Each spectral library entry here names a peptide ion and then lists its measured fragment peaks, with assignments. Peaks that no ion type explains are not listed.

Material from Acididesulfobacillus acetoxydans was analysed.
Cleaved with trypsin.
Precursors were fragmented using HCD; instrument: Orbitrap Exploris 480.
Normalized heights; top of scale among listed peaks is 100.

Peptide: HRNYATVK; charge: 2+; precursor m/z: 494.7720
110.072  17 imm H
129.103  92 y1-H2O
130.087  51 y1-NH3
147.114  100 y1
228.171  7 y2-H2O
246.182  31 y2
277.141  6 b2-NH3
294.170  7 b2
321.661  26 b5^2
347.231  11 y3
363.180  60 b6-H2O^2
372.185  68 b6^2
408.209  5 b3
412.714  20 b7-H2O^2
421.718  14 b7^2
485.759  93 precursor-H2O^2
571.271  9 b4
614.320  7 a5
642.313  35 b5
695.371  6 y6
725.353  65 b6-H2O
726.343  21 b6-NH3
743.365  68 b6
814.439  60 a7
842.430  71 b7
Posterior probability: 99%

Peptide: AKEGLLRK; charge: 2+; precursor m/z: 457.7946
112.087  4 imm R-NH3
129.103  100 y1-H2O
130.087  2 y1-NH3
147.114  4 y1
183.114  4 b2-NH3
200.140  17 b2
303.218  2 y2
311.175  2 b3-H2O
329.184  9 b3
349.223  4 y6-H2O^2
358.228  4 y6^2
413.764  4 y7-NH3^2
416.302  5 y3
422.276  17 y7^2
529.385  2 y4
586.411  39 y5
697.441  8 y6-H2O
698.430  5 y6-NH3
715.450  92 y6
Posterior probability: 99%

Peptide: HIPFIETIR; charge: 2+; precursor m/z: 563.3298
102.056  1 imm E
110.072  16 imm H
120.081  4 imm F
175.120  5 y1
217.136  1 internal PF-CO
223.157  59 a2
245.129  2 internal PF
251.152  30 b2
389.252  1 y3
438.257  5 y7^2
588.305  1 internal PFIET
631.380  2 y5
737.407  3 b6
778.448  2 y6
858.477  3 y7-NH3
875.503  100 y7
988.586  3 y8
Posterior probability: 99%

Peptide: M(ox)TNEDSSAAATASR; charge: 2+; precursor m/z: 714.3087
104.052  4 imm M
175.120  8 y1
185.094  4 b2-CH4SO
216.100  4 internal TN
221.096  22 a2
226.084  7 internal NE-H2O
231.081  4 b2-H2O
244.095  8 internal NE
249.092  55 b2
262.152  10 y2
333.190  22 y3
359.121  6 internal NED
363.137  12 b3
428.178  6 b4-CH4SO
434.238  36 y4
474.166  6 b4-H2O
492.176  20 b4
505.274  43 y5
576.314  62 y6
589.199  4 b5-H2O
590.181  6 b5-NH3
607.207  8 b5
631.792  4 y13-H2O^2
647.351  47 y7
705.306  14 precursor-H2O^2
734.384  59 y8
821.415  77 y9
936.444  100 y10
1047.482  17 y11-H2O
1065.487  58 y11
1161.522  8 y12-H2O
1162.513  13 y12-NH3
1179.529  75 y12
1280.573  17 y13
Posterior probability: 99%